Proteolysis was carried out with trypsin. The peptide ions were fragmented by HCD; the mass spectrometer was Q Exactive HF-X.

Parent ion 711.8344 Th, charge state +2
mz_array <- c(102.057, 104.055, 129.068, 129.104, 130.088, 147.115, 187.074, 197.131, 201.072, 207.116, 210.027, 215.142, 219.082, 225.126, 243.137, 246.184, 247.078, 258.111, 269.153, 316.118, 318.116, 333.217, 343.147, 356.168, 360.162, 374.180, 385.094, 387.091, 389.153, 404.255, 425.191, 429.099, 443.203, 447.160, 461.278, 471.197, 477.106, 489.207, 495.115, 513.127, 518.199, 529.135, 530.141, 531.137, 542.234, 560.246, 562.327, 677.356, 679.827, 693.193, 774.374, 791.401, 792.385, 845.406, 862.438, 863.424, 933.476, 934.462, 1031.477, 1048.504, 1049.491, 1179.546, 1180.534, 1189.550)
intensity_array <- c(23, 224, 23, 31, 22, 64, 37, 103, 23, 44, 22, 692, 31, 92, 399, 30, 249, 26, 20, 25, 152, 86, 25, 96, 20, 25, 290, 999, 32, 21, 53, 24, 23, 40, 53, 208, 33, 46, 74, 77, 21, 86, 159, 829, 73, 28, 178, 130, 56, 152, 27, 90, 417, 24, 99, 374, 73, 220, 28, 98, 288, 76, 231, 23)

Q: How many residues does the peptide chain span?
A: 14 residues in total.

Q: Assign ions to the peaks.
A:
147.115  y1 +K
246.184  y2 +V
333.217  y3 +S
404.255  y4 +A
461.278  y5 +G
562.327  y6 +T
677.356  y7 +D
792.385  y8 +N[Deamidated]
863.424  y9 +A
934.462  y10 +A
1049.491  y11 +D
1180.534  y12 +M
243.137  b2 +EI
374.180  b3 +M
489.207  b4 +D
560.246  b5 +A
129.104  y1-H2O
130.088  y1-NH3
774.374  y8-H2O
845.406  y9-H2O
1031.477  y11-H2O
225.126  b2-H2O
356.168  b3-H2O
471.197  b4-H2O
542.234  b5-H2O
102.057  a1
215.142  a2
129.068  int(GA)
187.074  int(DA)
219.082  int(MD-CO)
247.078  int(MD)
258.111  int(DAA)
318.116  int(MDA)
360.162  int(IMD)
389.153  int(MDAA)
104.055  M immonium

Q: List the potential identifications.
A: EIMDAAN[Deamidated]DTGASVK - 0.99

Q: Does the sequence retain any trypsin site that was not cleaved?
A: None.

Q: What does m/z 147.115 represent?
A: Ion y1 is the peak at m/z 147.115: the last residue (K), charge 1+.

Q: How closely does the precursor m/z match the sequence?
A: The deviation from the calculated m/z of 711.8245 is +13.9 ppm.

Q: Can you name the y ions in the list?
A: y1, y2, y3, y4, y5, y6, y7, y8, y9, y10, y11 and y12.